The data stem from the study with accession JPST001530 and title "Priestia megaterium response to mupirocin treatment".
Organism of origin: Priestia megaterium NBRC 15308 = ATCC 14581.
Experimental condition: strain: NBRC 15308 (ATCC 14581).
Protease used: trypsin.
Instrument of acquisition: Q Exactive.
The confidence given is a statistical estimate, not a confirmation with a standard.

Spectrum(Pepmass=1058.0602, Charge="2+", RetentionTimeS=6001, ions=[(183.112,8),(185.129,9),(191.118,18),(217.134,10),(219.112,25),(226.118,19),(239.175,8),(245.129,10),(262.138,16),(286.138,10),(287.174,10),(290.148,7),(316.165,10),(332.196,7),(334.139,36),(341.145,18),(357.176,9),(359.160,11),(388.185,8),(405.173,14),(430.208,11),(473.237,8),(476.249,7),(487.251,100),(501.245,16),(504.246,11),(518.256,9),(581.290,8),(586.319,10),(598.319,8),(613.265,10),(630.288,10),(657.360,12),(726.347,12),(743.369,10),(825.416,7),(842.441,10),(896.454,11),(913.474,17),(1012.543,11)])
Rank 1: IAFADVPFANAELVAVPQDK (highly likely)
PTMs: none; Molecular formula: C98H151N23O29; Calculated monoisotopic mass: 2114.1048 Da; Matched intensity: 50%; Backbone bonds with an ion: 7 of 19; Protein: Zinc-binding dehydrogenase family protein (BG04_5185, A0A0B6AYI7); Protein positions: 85-104; Observed mass: 2114.106 Da; Order taken from the database: I1-A2, A4-D5, V6-V14, P17-Q18, D19-K20
Annotation: 185.129 b_2, 262.138 y_2, 286.138 int(ADV), 290.148 int(AFA), 316.165 int(PFA), 332.196 b_3, 334.139 int(FAD), 341.145 int(PQD), 430.208 int(PFAN), 487.251 y_4, 501.245 int(PFANA), 518.256 b_5, 586.319 y_5, 630.288 int(PFANAE), 657.360 y_6